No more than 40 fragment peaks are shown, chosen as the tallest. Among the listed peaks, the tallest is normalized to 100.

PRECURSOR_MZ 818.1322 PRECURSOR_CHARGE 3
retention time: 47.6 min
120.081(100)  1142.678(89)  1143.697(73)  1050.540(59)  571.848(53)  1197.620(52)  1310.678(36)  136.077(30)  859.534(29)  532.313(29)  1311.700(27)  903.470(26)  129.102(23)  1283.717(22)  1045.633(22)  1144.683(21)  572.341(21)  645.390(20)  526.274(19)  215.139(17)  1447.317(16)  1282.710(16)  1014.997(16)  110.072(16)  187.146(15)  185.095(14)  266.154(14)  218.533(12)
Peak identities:
* 120.081 = imm F
* 1142.678 = y12
* 1050.540 = b9
* 571.848 = y12++
* 1197.620 = b10
* 1310.678 = b11
* 136.077 = imm Y
* 859.534 = y9
* 532.313 = y6
* 903.470 = b8
* 129.102 = y1-H2O
* 1045.633 = y11
* 645.390 = y7
* 215.139 = TL internal
* 187.146 = TL-CO internal
* 185.095 = PS internal
What it could be:
1) AVREQVYGFFIPSVTLIGIGASK	90%
Elemental formula: C115H182N28O31 | Bond coverage: 8 of 22 | From protein: L-threonine dehydrogenase (C3Y92_00550, A0A4P6HFU0) | Precursor neutral mass: 2451.375 Da | Stretches of unproven order: A1-G8, S13-V14, T15-L16, G18-K23

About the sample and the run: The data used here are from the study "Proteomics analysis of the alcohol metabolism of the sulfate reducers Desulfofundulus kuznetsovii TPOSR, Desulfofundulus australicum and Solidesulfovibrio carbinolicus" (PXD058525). The sample: material: cells; genotype: wild type; treatment: electron donor: methanol; dose: 20 mM; medium: sulfate basal medium with cobalt and vitamin B12; time: mid-exponential phase. Enzyme used for proteolysis: trypsin. Setup: Orbitrap Exploris 480, HCD.